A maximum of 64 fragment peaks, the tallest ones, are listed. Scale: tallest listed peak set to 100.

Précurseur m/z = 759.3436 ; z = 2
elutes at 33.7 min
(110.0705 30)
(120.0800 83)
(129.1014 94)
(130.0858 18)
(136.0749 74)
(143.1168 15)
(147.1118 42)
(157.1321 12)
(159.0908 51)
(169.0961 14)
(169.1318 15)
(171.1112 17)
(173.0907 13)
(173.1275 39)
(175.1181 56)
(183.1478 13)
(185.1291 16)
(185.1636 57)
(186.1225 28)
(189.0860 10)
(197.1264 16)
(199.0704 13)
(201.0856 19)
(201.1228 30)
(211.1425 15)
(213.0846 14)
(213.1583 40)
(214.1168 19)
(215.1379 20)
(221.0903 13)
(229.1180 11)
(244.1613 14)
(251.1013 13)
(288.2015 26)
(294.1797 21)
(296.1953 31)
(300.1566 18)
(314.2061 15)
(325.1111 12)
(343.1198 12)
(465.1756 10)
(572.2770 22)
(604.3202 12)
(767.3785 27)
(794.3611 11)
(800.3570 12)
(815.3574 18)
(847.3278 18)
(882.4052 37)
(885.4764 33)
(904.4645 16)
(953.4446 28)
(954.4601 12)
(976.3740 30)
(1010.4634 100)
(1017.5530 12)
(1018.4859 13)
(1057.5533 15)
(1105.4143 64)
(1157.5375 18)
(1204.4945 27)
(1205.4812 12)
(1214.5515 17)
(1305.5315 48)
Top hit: ESSGFGADYNAMIR [99%]
Modified residues: none | Matched intensity: 31% | Bonds covered: 9 of 13 | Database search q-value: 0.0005 | Residues whose order the peaks leave open: E1-S3, N10-M12
Peak labels: 120.08 imm F, 136.07 imm Y, 175.12 y1, 189.09 a2, 199.07 b2-H2O, 288.20 y2, 343.12 b4-H2O, 604.32 y5, 767.38 y6, 882.41 y7, 953.44 y8, 1010.46 y9, 1157.54 y10, 1214.55 y11

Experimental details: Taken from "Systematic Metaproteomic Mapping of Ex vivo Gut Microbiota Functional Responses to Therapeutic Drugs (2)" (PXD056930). The study tests how 312 therapeutic compounds affect the metaproteomes of six ex vivo cultured human gut microbiota, looking at functional redundancy and antimicrobial resistance proteins. This deposit holds two label-free runs from the drug-screen plates. Experimental condition: organism: human gut metagenome; material: feces (ex vivo cultured gut microbiota). Proteins were digested with trypsin. Measured on Orbitrap Exploris 480 (HCD).